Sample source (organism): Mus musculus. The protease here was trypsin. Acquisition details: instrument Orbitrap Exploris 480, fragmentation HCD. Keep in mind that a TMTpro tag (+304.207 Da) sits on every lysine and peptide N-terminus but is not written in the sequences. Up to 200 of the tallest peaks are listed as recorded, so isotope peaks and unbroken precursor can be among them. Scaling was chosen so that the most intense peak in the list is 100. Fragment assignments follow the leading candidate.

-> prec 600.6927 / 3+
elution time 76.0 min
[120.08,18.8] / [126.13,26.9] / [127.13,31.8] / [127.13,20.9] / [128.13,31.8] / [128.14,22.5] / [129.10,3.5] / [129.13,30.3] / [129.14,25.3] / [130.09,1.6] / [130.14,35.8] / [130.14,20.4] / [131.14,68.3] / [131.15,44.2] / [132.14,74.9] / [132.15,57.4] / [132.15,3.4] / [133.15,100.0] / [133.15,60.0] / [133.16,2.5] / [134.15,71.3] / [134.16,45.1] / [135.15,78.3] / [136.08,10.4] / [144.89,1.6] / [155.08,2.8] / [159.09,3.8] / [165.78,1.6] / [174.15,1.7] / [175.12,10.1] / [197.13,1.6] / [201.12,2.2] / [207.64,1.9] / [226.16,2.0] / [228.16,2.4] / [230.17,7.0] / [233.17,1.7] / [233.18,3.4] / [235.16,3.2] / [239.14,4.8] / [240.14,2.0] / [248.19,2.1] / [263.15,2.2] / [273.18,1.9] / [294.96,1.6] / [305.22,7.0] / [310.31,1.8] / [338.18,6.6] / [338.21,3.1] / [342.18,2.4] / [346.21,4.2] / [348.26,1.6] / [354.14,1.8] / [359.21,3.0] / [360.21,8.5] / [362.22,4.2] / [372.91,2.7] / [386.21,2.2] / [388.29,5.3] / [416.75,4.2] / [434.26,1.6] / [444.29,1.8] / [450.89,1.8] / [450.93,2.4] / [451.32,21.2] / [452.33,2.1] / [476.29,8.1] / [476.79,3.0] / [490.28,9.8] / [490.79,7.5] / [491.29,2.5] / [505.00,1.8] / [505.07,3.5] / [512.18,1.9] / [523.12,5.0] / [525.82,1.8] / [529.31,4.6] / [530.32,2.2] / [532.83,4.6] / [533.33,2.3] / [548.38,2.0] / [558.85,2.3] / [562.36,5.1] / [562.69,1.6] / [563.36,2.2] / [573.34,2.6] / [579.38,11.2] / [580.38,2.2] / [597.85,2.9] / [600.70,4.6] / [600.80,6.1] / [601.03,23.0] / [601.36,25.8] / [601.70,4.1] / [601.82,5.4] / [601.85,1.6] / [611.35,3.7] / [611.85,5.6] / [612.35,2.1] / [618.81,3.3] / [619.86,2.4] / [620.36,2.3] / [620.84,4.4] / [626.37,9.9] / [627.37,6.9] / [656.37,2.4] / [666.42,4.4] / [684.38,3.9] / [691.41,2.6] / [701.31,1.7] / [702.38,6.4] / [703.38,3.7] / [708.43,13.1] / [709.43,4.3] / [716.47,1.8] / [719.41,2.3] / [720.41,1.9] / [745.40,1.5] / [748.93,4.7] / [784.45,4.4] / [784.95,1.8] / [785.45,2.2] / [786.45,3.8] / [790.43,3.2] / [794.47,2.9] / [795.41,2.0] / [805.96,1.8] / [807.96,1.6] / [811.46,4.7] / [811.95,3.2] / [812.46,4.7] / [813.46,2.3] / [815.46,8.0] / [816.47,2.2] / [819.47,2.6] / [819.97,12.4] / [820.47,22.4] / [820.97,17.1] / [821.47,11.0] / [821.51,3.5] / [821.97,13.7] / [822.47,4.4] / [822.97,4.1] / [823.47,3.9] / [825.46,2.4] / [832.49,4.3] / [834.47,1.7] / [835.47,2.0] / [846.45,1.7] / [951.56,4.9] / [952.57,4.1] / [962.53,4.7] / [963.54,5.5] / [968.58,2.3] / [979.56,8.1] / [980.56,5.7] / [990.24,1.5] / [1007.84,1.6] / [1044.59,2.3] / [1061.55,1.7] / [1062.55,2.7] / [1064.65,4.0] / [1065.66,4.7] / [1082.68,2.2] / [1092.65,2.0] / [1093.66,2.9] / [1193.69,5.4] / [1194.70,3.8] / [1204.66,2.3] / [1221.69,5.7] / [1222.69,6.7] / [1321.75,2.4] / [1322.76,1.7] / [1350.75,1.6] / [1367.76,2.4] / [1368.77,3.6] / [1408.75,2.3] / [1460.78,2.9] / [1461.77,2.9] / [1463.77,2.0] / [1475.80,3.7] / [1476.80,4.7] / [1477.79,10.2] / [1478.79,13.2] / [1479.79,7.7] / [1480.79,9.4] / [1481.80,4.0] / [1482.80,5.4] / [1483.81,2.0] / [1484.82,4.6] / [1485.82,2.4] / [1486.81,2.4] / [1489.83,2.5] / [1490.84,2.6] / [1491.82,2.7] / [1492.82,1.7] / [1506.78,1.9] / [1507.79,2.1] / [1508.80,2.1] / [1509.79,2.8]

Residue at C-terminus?
K (lysine).

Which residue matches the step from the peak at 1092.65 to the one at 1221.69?
The step is 129.04; glutamate (E) has residue mass 129.04 and matches it.

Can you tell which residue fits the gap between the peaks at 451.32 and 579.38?
A difference of 128.06 is observed; it matches glutamine (Q), residue mass 128.06.

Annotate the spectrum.
451.32 y1 +K; 579.38 y2 +Q; 708.43 y3 +E; 821.51 y4 +I; 968.58 y5 +F; 719.41 b3 +REE; 360.21 b3²⁺; 832.49 b4 +L; 416.75 b4²⁺; 979.56 b5 +F; 490.28 b5²⁺; 1092.65 b6 +I; 1221.69 b7 +E; 611.35 b7²⁺; 532.83 y6-NH3²⁺; 573.34 b2-NH3; 702.38 b3-NH3; 815.46 b4-NH3; 962.53 b5-NH3; 1204.66 b7-NH3; 691.41 a3; 951.56 a5; 1064.65 a6; 1193.69 a7; 600.70 precursor³⁺; 120.08 imm(F); 305.22 tag ion; 126.13 reporter ion; 127.13 reporter ion; 127.13 reporter ion; 128.13 reporter ion; 128.14 reporter ion; 129.13 reporter ion; 129.14 reporter ion; 130.14 reporter ion; 130.14 reporter ion; 131.14 reporter ion; 131.15 reporter ion; 132.14 reporter ion; 132.15 reporter ion; 132.15 reporter ion; 133.15 reporter ion; 133.15 reporter ion; 133.16 reporter ion; 134.15 reporter ion; 134.16 reporter ion; 135.15 reporter ion; 452.33 y1 iso1; 490.79 b5²⁺ iso1; 491.29 b5²⁺ iso2; 533.33 y6-NH3²⁺ iso1; 580.38 y2 iso1; 703.38 b3-NH3 iso1; 709.43 y3 iso1; 720.41 b3 iso1; 816.47 b4-NH3 iso1; 952.57 a5 iso1; 963.54 b5-NH3 iso1; 980.56 b5 iso1; 1065.66 a6 iso1; 1194.70 a7 iso1; 1222.69 b7 iso1

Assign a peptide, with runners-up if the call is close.
REELFIEQK
Reliability: 0.99
Other possibilities: none in contention

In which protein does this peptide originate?
U3 small nucleolar RNA-associated protein NOL7 (Nol7, Q9D7Z3), residues 97 to 105.